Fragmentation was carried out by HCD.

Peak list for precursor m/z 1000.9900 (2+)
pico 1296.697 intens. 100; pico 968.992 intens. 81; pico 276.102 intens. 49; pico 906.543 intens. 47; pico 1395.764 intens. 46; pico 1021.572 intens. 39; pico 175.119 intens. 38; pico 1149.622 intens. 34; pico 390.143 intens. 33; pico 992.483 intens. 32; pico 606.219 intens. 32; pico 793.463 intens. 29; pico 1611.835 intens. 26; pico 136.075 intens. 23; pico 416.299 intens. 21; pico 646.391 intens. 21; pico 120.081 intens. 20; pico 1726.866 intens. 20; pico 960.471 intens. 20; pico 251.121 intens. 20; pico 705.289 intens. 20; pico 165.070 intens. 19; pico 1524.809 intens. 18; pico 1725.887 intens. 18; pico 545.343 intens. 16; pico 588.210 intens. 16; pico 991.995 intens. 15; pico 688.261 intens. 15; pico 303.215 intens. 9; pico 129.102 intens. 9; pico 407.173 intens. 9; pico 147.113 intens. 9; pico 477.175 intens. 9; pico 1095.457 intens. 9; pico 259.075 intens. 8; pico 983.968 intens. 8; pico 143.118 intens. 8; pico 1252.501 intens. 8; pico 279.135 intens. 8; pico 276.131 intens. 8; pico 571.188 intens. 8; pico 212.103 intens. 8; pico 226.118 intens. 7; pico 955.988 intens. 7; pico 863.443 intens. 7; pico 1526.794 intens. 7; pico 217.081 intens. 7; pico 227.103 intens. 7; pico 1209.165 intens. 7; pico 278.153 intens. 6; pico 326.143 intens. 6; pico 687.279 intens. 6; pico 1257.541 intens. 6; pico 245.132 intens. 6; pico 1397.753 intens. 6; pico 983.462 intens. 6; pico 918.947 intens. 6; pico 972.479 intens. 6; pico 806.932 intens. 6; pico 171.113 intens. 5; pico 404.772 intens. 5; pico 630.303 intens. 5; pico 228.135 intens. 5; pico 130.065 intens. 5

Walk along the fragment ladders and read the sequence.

The precursor, m/z 1000.9900 with charge state 2+, has neutral mass 1999.965 Da.

From a start of water plus a proton (19.018), the y ions read from the C-terminal end:
y1 175.119: +156.101 = R
y2 303.215: +128.096 = K
y3 416.299: +113.084 = L/I
y4 545.343: +129.044 = E
y5 646.391: +101.048 = T
y6 793.463: +147.072 = F
y7 906.543: +113.080 = L/I
y8 1021.572: +115.029 = D
y9 1149.622: +128.050 = Q
y10 1296.697: +147.075 = F
y11 1395.764: +99.067 = V
y12 1524.809: +129.045 = E
y13 1611.835: +87.026 = S
y14 1725.887: +114.052 = N
The whole peptide (MH+) lies 275.09 above the last y ion, matching perhaps M(+15.99) + Q (order unknown)

Here is the b series, read from the N-terminus and starting from a proton (1.007):
b2 276.102: +275.095 = perhaps M(+15.99) + Q (order unknown)
b3 390.143: +114.041 = N
b4 477.175: +87.032 = S
b5 606.219: +129.044 = E
b6 705.289: +99.070 = V
b? 1095.457: +390.168 = an unresolved gap

Putting the steps together: [275.095 Da]NSEVFQDLFTELKR. This is not a full sequence. I and L are not distinguished.

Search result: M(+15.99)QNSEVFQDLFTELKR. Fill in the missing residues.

- M(+15.99)Q: calculated 275.094, observed 275.095
The peptide's calculated mass is 1999.967 Da.

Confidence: 99%
Assigned peaks: 120.08: imm F; 175.12: y1; 212.10: b2-CH4SO; 217.08: int(SE); 259.08: b2-NH3; 276.10: b2; 303.22: y2; 390.14: b3; 416.30: y3; 477.18: b4; 545.34: y4; 588.21: b5-H2O; 606.22: b5; 646.39: y5; 687.28: b6-H2O; 688.26: b6-NH3; 705.29: b6; 793.46: y6; 863.44: y14^2+; 906.54: y7; 968.99: precursor-CH4SO^2+; 992.00: precursor-H2O^2+; 992.48: precursor-NH3^2+; 1021.57: y8; 1095.46: b9; 1149.62: y9; 1296.70: y10; 1395.76: y11; 1524.81: y12; 1611.84: y13; 1725.89: y14